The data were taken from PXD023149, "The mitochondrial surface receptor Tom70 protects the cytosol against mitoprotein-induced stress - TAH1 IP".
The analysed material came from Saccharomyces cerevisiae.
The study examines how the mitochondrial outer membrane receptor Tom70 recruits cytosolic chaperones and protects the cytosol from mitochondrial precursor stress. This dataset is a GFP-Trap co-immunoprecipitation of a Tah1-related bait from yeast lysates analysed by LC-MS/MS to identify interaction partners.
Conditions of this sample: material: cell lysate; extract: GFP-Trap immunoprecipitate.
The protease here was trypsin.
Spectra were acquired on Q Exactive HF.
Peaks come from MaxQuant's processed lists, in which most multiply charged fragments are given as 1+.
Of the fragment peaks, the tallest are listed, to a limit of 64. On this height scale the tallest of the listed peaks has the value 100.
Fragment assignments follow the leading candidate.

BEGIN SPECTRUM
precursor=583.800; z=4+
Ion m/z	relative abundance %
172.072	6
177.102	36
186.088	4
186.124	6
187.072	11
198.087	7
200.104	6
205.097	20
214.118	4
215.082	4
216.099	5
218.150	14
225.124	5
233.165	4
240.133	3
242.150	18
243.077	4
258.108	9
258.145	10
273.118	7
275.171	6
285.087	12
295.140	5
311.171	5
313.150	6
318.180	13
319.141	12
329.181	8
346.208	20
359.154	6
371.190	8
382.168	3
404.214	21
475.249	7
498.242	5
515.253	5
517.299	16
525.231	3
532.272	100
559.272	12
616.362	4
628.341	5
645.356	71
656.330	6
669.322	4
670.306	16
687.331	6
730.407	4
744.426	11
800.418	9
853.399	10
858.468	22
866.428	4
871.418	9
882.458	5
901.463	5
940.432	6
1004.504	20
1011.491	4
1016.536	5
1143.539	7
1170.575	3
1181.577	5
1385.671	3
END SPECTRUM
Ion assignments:
275.17 y2 +QK
346.21 y3 +A
475.25 y4 +E
532.27 y5 +G
645.36 y6 +L
744.43 y7 +V
858.47 y8 +N
1016.54 y10 +SA
205.10 b2 +GF
318.18 b3 +I
1004.50 b9
258.15 y2-NH3
329.18 y3-NH3
656.33 y13-NH3²⁺
628.34 b6-H2O
1170.58 b11-H2O
1385.67 b13-H2O
177.10 a2
186.09 internal AN
186.12 internal NV-CO
187.07 internal GE
198.09 internal QS-H2O
200.10 internal AQ
214.12 internal NV
216.10 internal QS
242.15 internal IQ
258.11 internal GEA
273.12 internal SAN
295.14 internal PSQ-H2O
313.15 internal PSQ
359.15 internal KDD
371.19 internal LGEA
Best match: GFIQSLKDDPSQSANVLGEAQK (0.99)
Mods: none
Intensity explained: 67%
Species: Staphylococcus aureus
Neutral mass: 2331.171 Da
Termini: one end was not made by the enzyme